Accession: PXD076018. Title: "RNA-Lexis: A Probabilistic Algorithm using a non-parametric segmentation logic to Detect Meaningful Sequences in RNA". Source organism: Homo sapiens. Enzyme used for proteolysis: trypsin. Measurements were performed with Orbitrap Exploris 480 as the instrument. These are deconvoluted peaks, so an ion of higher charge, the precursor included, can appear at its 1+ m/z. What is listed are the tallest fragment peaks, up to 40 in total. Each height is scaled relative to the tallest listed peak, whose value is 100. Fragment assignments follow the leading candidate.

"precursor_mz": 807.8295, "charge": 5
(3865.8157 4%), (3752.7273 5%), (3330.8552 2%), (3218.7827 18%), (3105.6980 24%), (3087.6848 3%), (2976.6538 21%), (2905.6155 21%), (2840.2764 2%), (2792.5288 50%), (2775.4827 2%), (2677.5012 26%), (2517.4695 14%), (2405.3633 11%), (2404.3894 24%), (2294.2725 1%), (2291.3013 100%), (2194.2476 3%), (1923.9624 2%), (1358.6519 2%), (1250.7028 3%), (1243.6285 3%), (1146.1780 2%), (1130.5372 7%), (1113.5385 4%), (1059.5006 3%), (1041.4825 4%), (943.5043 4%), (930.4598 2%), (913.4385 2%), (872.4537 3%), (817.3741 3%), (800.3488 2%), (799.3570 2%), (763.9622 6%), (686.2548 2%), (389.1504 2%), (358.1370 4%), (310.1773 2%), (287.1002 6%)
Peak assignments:
b3	287.1002
y2	310.1773
b4	358.1370
internal LDC[Carbamidomethyl]	389.1504
y12 2+	763.9622
b9-H2O	799.3570
b9-NH3	800.3488
b9	817.3741
b10-NH3	913.4385
b10	930.4598
b11-H2O	1041.4825
b11	1059.5006
b12	1130.5372
b13	1243.6285
b14	1358.6519
y18	2194.2476
y19	2291.3013
y20	2404.3894
y21	2517.4695
y22	2677.5012
y23-NH3	2775.4827
y23	2792.5288
y24	2905.6155
y25	2976.6538
y26-H2O	3087.6848
y26	3105.6980
y27	3218.7827
Top hit: DGNASGTTLLEALDC[Carbamidomethyl]ILPPTRPTDK[Carbamidomethyl]PLRLPLQDVYK - 0.30; DGNASGTTLLEALDC[Carbamidomethyl]ILPPTRPTDKPLRLPLQD[Carbamidomethyl]VYK - 0.05; something else - 0.65
The peaks do not settle the modification site.
Precursor neutral mass: 4034.111 Da